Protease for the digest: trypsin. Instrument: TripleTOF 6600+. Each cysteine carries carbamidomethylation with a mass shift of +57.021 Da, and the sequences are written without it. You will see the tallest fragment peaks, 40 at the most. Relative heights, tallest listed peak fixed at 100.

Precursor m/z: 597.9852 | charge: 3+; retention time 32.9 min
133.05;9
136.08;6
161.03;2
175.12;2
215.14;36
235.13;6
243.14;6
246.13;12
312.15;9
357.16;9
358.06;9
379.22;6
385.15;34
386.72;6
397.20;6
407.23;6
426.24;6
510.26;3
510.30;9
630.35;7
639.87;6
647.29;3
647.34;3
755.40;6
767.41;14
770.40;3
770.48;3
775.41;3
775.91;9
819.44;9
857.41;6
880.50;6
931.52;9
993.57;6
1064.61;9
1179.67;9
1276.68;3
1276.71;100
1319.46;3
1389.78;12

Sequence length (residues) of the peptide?
16 residues in total.

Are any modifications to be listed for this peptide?
The answer is no.

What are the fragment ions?
ion	m/z
y1	175.12
y6	630.35
y7	767.41
y8	880.50
y9	993.57
y10	1064.61
y11	1179.67
y12	1276.71
y13	1389.78
y14²⁺	775.41
b2	243.14
b3-H2O	385.15
a2	215.14
internal IPDA	397.20
internal PDALLH	647.34

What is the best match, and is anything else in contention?
ELCIPDALLHEAAAIR
How sure: almost certain, 99%

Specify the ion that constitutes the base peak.
m/z 1276.71 is identified as y12, representing the last 12 residues (PDALLHEAAAIR), charge 1+.

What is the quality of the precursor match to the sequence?
The calculated m/z is 597.9856, so the error is -0.6 ppm.

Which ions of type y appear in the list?
y1, y6, y7, y8, y9, y10, y11, y12, y13 and y14.